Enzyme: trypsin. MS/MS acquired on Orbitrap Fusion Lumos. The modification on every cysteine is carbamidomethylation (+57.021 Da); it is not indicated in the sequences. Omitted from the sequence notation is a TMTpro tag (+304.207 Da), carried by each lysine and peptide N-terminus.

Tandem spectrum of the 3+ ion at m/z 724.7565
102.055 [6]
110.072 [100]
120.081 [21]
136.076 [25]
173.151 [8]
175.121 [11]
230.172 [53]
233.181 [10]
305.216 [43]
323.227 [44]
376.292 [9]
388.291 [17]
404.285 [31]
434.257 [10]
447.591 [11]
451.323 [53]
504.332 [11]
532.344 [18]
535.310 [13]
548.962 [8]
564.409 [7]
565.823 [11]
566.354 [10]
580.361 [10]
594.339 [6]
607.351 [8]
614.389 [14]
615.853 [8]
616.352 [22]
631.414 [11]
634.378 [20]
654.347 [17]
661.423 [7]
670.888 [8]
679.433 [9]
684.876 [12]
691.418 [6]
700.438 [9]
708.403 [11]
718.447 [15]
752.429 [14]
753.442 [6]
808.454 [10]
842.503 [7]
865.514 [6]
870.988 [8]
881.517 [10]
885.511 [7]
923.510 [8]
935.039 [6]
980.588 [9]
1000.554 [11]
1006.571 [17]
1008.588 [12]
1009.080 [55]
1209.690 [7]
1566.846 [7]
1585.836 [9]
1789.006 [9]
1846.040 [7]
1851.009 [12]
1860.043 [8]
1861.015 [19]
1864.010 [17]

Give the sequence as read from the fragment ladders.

The precursor's neutral mass is 2171.248 Da, given m/z 724.7565 and charge 3+.

We read the y series from the C-terminus, starting from water plus a proton (19.018):
y1 451.323: +432.305 = K(+304.21)
y2 580.361: +129.038 = E
y3 679.433: +99.072 = V
y5 923.510: +244.077 = a gap, perhaps D + E, or M(+15.99) + P
The whole peptide (MH+) lies 1248.74 above the last y ion, matching an unresolved gap

b fragments, read from the N-terminus, starting with one proton (1.007):
b1 404.285: +403.278 = V with the terminal +304.21
b2 532.344: +128.059 = Q
b3 631.414: +99.070 = V
b4 718.447: +87.033 = S
b5 881.517: +163.070 = Y
b6 980.588: +99.071 = V

Joining the ladders at b 980.588 and y 923.510: 269.16 = an unresolved gap

The steps fix VQVSYV[gap 269.16][gap 244.077]VEK, where a mass stands for residues that they leave open.

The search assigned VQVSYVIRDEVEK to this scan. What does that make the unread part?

The gap of 269.16 is IR, calculated 269.185.
The gap of 244.077 is DE, calculated 244.070.
The peptide's calculated mass is 2171.245 Da.

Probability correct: 0.99
Peaks accounted for:
m/z 451.323: y1
m/z 305.216: cleaved tag
m/z 404.285: b1
m/z 136.076: Y immonium
m/z 532.344: b2
m/z 718.447: b4
m/z 614.389: b3-NH3
m/z 631.414: b3
m/z 580.361: y2
m/z 881.517: b5
m/z 700.438: b4-H2O
m/z 376.292: a1
m/z 679.433: y3
m/z 980.588: b6
m/z 923.510: y5
m/z 661.423: y3-H2O
m/z 102.055: E immonium